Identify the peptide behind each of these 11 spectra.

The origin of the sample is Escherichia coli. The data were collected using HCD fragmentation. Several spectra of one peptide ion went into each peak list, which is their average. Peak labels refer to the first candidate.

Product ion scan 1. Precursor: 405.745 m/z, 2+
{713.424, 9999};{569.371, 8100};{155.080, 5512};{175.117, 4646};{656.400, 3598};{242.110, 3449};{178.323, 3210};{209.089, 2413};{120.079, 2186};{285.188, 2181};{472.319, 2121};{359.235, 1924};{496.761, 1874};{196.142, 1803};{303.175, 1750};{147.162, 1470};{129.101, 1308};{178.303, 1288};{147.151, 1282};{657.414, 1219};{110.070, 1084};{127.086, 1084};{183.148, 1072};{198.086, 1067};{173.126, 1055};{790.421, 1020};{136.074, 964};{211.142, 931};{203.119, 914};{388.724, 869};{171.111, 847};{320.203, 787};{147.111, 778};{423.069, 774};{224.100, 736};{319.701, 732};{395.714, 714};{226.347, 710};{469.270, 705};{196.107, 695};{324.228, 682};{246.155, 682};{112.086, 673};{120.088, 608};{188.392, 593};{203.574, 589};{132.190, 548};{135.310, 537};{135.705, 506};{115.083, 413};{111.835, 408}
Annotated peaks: 112.086 [immonium R-NH3], 127.086 [a2], 155.080 [b2], 175.117 [y1], 183.148 [int(PL-CO)], 211.142 [int(PL)], 224.100 [b3-H2O], 242.110 [b3], 246.155 [y2], 285.188 [y5^2+], 319.701 [y6-H2O^2+], 324.228 [int(PLI)], 359.235 [y3], 472.319 [y4], 569.371 [y5], 656.400 [y6], 657.414 [y6 M+1], 713.424 [y7]
Suggested sequence: PGSPLIAR
Chance of being right: 99%

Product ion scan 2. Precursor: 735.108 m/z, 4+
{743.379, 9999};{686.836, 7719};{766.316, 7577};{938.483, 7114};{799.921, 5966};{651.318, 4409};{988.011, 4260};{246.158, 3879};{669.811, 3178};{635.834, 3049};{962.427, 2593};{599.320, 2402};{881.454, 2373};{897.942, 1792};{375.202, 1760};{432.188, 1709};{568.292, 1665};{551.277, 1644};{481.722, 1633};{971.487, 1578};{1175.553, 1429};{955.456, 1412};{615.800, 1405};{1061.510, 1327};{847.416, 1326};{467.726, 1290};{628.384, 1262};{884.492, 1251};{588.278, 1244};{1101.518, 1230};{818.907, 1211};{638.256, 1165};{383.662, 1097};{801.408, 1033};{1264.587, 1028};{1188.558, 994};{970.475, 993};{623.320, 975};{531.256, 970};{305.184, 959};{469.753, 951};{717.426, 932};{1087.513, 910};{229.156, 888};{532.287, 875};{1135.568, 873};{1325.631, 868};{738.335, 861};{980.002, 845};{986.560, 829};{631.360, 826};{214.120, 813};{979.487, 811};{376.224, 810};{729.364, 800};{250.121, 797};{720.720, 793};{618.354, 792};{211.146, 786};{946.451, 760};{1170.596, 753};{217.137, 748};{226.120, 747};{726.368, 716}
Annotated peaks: 226.120 [int(QP)], 246.158 [y2], 375.202 [y3], 383.662 [b7^2+], 432.188 [b8^2+], 481.722 [b9^2+], 531.256 [b10^2+], 551.277 [y10^2+], 615.800 [y11^2+], 638.256 [b6], 651.318 [y12^2+], 686.836 [y13^2+], 743.379 [y14^2+], 766.316 [b7], 799.921 [y15^2+], 818.907 [b15^2+], 881.454 [y16^2+], 1061.510 [b10]
Suggested sequence: NADHAEQPVVN(deam)YLLAAEAAQQRGDEAR
Chance of being right: 99%

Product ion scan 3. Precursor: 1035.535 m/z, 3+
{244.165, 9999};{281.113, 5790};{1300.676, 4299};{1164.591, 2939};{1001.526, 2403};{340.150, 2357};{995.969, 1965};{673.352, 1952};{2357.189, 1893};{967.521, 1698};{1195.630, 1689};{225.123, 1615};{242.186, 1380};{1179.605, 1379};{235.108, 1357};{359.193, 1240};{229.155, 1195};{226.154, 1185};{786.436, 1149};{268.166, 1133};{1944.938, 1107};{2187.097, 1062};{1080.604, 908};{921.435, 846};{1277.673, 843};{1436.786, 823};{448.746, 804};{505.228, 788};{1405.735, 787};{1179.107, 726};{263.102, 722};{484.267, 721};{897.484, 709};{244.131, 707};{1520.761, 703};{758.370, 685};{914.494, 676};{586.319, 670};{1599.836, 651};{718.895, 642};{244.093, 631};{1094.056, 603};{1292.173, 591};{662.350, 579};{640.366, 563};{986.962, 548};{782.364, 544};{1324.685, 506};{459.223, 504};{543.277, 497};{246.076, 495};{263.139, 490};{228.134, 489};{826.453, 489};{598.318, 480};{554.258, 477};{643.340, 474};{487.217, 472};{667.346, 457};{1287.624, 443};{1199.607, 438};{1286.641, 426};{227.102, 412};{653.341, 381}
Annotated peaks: 226.154 [y2-H2O], 227.102 [int(PE)], 228.134 [int(NL)], 235.108 [a2], 242.186 [int(LK)], 244.093 [int(DQ)], 244.165 [y2], 246.076 [b2-NH3], 263.102 [b2], 359.193 [y3], 448.746 [y8-H2O^2+], 554.258 [int(PEGQAA)], 586.319 [y5], 673.352 [y6], 786.436 [y7], 914.494 [y8], 1001.526 [y9], 1094.056 [y20^2+], 1164.591 [y10], 1277.673 [y11], 1292.173 [y24-NH3^2+], 1300.676 [y24^2+], 1405.735 [y12], 1520.761 [y13], 2187.097 [y20]
Suggested sequence: N(deam)FNKATLKPEGQAALDQLYSQLSNLDPK
Chance of being right: 95%

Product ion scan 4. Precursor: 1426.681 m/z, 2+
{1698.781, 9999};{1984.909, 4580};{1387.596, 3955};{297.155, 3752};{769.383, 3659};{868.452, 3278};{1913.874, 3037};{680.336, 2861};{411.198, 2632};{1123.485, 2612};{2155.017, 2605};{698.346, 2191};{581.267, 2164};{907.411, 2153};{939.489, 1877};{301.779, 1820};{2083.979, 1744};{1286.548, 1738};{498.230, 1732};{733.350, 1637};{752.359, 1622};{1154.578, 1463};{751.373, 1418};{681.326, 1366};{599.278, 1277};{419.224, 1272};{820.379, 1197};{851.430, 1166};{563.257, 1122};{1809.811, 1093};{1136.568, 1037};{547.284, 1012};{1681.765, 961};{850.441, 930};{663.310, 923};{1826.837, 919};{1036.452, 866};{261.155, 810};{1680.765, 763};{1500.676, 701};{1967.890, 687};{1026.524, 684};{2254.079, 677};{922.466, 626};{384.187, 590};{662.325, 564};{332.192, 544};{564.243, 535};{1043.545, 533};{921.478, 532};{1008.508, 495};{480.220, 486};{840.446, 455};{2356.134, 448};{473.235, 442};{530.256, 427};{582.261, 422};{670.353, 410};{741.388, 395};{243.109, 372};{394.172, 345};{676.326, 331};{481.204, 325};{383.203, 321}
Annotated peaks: 243.109 [int(QN)], 261.155 [y2], 297.155 [b3], 332.192 [y3], 383.203 [a4], 384.187 [int(ASQP)], 394.172 [b4-NH3], 411.198 [b4], 419.224 [y4], 480.220 [b5-H2O], 481.204 [b5-NH3], 498.230 [b5], 530.256 [y5-NH3], 547.284 [y5], 581.267 [b6-H2O], 582.261 [b6-H2O M+1], 599.278 [b6], 670.353 [a7], 676.326 [y6], 680.336 [b7-H2O], 681.326 [b7-NH3], 698.346 [b7], 733.350 [y7], 741.388 [a8], 751.373 [b8-H2O], 752.359 [b8-NH3], 769.383 [b8], 820.379 [y8], 840.446 [a9], 850.441 [b9-H2O], 851.430 [b9-NH3], 868.452 [b9], 907.411 [y9], 921.478 [b10-H2O], 922.466 [b10-NH3], 939.489 [b10], 1008.508 [b11-H2O], 1026.524 [b11], 1036.452 [y10], 1123.485 [y11], 1136.568 [b12-H2O], 1154.578 [b12], 1286.548 [y12], 1387.596 [y13], 1500.676 [y14], 1680.765 [y16-H2O], 1681.765 [y16-NH3], 1698.781 [y16], 1809.811 [y17-NH3], 1826.837 [y17], 1913.874 [y18], 1967.890 [y19-NH3], 1984.909 [y19], 2083.979 [y20], 2155.017 [y21], 2254.079 [y22]
Suggested sequence: PAQNSTVAVASQPTITYSESSGEQSANK
Chance of being right: 95%

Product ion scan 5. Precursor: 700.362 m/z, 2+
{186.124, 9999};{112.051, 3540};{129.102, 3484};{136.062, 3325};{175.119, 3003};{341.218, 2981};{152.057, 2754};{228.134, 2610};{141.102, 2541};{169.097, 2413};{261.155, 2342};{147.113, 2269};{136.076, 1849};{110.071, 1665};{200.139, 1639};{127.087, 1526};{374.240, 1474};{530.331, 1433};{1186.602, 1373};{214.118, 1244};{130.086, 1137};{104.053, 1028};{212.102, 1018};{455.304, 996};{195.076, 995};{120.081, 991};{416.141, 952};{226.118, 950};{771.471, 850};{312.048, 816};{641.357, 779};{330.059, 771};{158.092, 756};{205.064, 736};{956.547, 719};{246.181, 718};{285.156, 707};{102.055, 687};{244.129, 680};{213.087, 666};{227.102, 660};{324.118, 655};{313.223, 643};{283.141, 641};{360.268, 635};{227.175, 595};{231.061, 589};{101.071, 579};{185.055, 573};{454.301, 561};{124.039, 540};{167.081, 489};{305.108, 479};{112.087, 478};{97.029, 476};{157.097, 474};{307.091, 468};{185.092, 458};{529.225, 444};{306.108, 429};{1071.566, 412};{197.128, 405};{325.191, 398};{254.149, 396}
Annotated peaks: 101.071 [immonium Q], 129.102 [y1-H2O], 130.086 [y1-NH3], 147.113 [y1], 186.124 [a2], 214.118 [b2], 244.129 [y2-NH3], 261.155 [y2], 285.156 [int(QGV)], 374.240 [y3], 416.141 [int(N(deam)DGQ)], 455.304 [y4-H2O], 530.331 [y5], 641.357 [y6-NH3], 771.471 [y7], 956.547 [y9], 1186.602 [y11]
Suggested sequence: NVN(deam)DGQIQGVINK
Chance of being right: 99%

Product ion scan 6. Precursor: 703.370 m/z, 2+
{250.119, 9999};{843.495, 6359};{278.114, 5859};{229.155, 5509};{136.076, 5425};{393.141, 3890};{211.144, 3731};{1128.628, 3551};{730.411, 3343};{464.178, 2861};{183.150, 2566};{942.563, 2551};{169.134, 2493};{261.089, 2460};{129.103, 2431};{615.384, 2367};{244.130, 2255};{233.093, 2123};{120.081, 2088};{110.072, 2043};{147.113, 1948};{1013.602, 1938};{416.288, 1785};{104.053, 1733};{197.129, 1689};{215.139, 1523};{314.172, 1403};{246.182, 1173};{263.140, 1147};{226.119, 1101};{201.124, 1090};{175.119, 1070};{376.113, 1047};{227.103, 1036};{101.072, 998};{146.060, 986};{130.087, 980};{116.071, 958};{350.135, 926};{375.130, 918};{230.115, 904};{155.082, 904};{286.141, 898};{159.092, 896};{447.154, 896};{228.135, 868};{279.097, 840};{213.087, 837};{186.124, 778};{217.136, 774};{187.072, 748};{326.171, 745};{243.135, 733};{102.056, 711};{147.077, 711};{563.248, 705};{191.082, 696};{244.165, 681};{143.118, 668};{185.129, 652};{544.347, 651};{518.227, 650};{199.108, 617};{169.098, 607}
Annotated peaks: 101.072 [immonium Q], 129.103 [y1-H2O], 130.087 [y1-NH3], 136.076 [immonium Y], 147.113 [y1], 187.072 [int(DA)], 229.155 [y2-NH3], 246.182 [y2], 250.119 [a2], 261.089 [b2-NH3], 278.114 [b2], 279.097 [int(YD)], 286.141 [int(DAV)], 350.135 [int(YDA)], 375.130 [b3-H2O], 376.113 [b3-NH3], 393.141 [b3], 416.288 [y4], 447.154 [b4-NH3], 464.178 [b4], 544.347 [y5], 563.248 [b5], 615.384 [y6], 730.411 [y7], 843.495 [y8], 942.563 [y9], 1013.602 [y10], 1128.628 [y11]
Suggested sequence: NYDAVIDAQGLVK
Chance of being right: 99%

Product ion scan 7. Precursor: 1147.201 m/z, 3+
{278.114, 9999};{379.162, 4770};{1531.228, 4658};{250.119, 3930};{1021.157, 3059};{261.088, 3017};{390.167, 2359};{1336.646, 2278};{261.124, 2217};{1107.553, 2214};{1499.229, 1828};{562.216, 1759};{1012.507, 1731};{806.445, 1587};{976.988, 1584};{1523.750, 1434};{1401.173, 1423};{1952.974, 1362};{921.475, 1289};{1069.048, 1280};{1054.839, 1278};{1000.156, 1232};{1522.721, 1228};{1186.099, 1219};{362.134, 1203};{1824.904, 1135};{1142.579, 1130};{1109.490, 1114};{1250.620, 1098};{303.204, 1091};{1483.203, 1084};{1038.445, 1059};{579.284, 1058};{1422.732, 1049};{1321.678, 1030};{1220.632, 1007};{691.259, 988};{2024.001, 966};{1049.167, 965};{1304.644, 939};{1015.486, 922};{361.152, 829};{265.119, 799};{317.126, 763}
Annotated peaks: 250.119 [a2], 261.088 [b2-NH3], 261.124 [int(PY)], 265.119 [int(YT)], 278.114 [b2], 303.204 [y3], 361.152 [b3-H2O], 362.134 [b3-NH3], 379.162 [b3], 390.167 [int(PYE)], 562.216 [int(PYEGD)], 579.284 [y5], 691.259 [int(PYEGDE)], 806.445 [y7], 921.475 [y8], 976.988 [y18^2+], 1012.507 [y19^2+], 1021.157 [y28^3+], 1054.839 [y29^3+], 1069.048 [y20^2+], 1107.553 [y9], 1142.579 [y21^2+], 1186.099 [y22^2+], 1220.632 [y10], 1250.620 [y23^2+], 1304.644 [y25-CH4SO^2+], 1321.678 [y11], 1336.646 [y25^2+], 1401.173 [y26^2+], 1422.732 [y12], 1499.229 [y28-CH4SO^2+], 1522.721 [y28-NH3^2+], 1531.228 [y28^2+], 1824.904 [y16], 1952.974 [y18], 2024.001 [y19]
Suggested sequence: NYTPYEGDESFLAGATEATTTLWDKVM(ox)EGVK
Chance of being right: 99%

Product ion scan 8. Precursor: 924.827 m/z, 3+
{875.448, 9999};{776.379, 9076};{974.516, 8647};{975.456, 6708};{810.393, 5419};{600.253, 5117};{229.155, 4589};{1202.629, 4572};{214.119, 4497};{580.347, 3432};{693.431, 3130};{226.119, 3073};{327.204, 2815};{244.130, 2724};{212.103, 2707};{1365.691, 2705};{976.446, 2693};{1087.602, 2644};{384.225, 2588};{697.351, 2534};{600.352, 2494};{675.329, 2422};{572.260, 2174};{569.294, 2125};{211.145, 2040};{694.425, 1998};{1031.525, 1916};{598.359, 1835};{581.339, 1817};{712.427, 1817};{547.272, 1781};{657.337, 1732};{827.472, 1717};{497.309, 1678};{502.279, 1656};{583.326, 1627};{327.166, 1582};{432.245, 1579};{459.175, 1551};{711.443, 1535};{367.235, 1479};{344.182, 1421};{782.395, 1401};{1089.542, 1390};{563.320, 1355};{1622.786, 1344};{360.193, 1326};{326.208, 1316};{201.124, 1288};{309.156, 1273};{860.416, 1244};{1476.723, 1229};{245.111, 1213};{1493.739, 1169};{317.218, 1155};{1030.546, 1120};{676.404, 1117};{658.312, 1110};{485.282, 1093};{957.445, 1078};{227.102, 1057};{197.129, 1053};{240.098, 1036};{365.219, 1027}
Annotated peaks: 201.124 [int(VT)], 211.145 [int(LP)], 214.119 [b2], 226.119 [int(PQ)], 229.155 [y2-NH3], 309.156 [int(PQT-H2O)], 317.218 [y3], 327.166 [int(PQT)], 327.204 [b3], 344.182 [int(TLE)], 384.225 [b4], 432.245 [y4], 497.309 [b5], 547.272 [y5], 569.294 [int(PQTLE)], 580.347 [b6-H2O], 598.359 [b6], 675.329 [y6], 693.431 [b7-H2O], 694.425 [b7-H2O M+1], 697.351 [int(PQTLEQ)], 711.443 [b7], 776.379 [y7], 875.448 [y8], 974.516 [y9], 1031.525 [y18^2+], 1087.602 [y10], 1202.629 [y11], 1365.691 [y12], 1476.723 [y13-NH3], 1493.739 [y13], 1622.786 [y14]
Suggested sequence: NVLGLTLPQTLEQYDIVVTQDDAVK
Chance of being right: 99%

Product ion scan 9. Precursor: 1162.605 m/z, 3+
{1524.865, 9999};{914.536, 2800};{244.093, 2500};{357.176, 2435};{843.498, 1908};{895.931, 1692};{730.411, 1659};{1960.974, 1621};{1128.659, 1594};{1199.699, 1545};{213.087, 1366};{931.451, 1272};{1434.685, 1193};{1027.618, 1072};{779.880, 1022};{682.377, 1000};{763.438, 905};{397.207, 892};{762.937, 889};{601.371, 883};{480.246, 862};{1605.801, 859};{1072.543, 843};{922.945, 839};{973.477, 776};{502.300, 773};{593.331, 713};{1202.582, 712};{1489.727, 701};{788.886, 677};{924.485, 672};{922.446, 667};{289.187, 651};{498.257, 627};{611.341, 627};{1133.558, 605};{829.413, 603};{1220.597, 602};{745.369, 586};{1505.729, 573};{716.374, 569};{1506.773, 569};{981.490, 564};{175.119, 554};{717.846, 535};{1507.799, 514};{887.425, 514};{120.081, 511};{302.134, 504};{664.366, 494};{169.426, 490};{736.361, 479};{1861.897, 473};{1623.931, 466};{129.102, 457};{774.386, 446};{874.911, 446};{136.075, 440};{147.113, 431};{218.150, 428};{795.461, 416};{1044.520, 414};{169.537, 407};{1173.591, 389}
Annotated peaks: 129.102 [y1-H2O], 147.113 [y1], 213.087 [int(PD)], 218.150 [y2], 289.187 [y3], 302.134 [int(SVD)], 397.207 [int(PDIA)], 498.257 [int(PDIAT)], 502.300 [y5], 601.371 [y6], 611.341 [int(PDIATL)], 730.411 [y7], 762.937 [y15^2+], 763.438 [y15^2+ M+1], 843.498 [y8], 887.425 [b18-H2O^2+], 914.536 [y9], 922.945 [b19-H2O^2+], 981.490 [b20^2+], 1027.618 [y10], 1128.659 [y11], 1199.699 [y12], 1524.865 [y15], 1623.931 [y16]
Suggested sequence: N(deam)ELPDGPHIVTSGTASVDAVPDIATLAIEVNVAAK
Chance of being right: 90%

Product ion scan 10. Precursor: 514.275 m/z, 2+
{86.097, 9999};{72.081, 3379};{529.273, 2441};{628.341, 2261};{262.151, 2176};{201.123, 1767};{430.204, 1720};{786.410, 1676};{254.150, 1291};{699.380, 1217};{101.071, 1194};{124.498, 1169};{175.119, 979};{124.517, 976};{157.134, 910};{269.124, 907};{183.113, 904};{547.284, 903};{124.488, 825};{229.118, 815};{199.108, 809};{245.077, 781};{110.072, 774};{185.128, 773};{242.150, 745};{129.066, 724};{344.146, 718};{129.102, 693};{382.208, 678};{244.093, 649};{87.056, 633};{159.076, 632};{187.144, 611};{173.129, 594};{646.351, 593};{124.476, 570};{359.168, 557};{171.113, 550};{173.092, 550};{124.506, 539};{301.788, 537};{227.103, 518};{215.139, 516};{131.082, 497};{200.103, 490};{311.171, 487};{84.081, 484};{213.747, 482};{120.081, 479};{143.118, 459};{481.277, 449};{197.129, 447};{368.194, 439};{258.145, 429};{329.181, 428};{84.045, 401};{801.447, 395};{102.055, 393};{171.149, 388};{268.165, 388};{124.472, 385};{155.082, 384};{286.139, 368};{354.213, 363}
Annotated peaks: 84.045 [immonium E-H2O], 86.097 [immonium L/I], 102.055 [immonium E], 175.119 [y1], 199.108 [a2], 227.103 [b2], 801.447 [y7]
Suggested sequence: PEAEEIIAR
Chance of being right: 90%

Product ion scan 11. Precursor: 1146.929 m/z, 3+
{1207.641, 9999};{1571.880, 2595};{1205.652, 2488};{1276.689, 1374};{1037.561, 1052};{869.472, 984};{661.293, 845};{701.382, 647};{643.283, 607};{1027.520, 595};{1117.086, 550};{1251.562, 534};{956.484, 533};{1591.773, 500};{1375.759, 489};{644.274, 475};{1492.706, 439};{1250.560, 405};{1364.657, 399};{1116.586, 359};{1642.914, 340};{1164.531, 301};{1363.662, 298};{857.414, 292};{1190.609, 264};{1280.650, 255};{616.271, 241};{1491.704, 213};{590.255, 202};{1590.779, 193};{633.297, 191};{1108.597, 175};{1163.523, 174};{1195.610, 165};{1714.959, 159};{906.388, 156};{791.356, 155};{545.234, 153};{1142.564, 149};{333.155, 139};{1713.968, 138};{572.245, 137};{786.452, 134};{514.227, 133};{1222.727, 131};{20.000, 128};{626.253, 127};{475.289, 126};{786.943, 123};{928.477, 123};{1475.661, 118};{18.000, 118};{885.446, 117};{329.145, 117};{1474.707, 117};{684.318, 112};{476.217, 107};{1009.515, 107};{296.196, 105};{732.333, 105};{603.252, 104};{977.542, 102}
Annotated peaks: 296.196 [int(PVV)], 333.155 [int(FGQ)], 475.289 [y4], 701.382 [y6], 869.472 [y8], 1037.561 [y10], 1108.597 [y11], 1205.652 [y12], 1276.689 [y13], 1375.759 [y14], 1571.880 [y16], 1642.914 [y17]
Suggested sequence: N(deam)GMLSLGVSYRFGQGEVAPVVAPAPAPAPEVQTK
Chance of being right: 90%